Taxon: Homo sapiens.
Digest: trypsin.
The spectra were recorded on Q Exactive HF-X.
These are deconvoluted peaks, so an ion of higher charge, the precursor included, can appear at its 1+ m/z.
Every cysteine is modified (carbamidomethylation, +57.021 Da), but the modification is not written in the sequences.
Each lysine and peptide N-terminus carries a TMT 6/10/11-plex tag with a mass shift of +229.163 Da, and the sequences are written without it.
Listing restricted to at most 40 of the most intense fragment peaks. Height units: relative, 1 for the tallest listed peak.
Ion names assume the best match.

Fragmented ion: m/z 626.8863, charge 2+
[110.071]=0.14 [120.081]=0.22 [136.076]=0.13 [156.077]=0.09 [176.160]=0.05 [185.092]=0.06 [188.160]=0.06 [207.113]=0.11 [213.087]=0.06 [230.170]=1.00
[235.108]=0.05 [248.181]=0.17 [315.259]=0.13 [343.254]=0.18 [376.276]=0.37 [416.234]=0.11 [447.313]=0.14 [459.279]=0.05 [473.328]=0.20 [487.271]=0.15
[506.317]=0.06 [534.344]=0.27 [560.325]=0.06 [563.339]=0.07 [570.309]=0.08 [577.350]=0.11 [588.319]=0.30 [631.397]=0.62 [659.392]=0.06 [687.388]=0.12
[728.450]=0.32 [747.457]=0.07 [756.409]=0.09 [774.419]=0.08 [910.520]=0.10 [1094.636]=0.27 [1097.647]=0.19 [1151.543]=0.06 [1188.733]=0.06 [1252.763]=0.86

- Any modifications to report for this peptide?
  No, none.

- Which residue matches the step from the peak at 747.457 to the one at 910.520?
  A gap of 163.063 fits tyrosine (Y), residue mass 163.063.

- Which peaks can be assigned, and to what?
  y1 +K	376.276
y4 +GGS	577.350
y6 +GL	747.457
y7 +Y	910.520
b1 +L	343.254
b2 +Y	506.317
b3 +G	563.339
y4-17	560.325
a1	315.259
parent	1252.763
imm(Y)	136.076
whole tag	230.170

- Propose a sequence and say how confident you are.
  LYGLGGSK
Assignment confidence: almost certain, 99%

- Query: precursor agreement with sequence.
  The calculated value is m/z 626.8869, and the resulting error is -1.0 ppm.

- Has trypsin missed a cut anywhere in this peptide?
  Count: 0.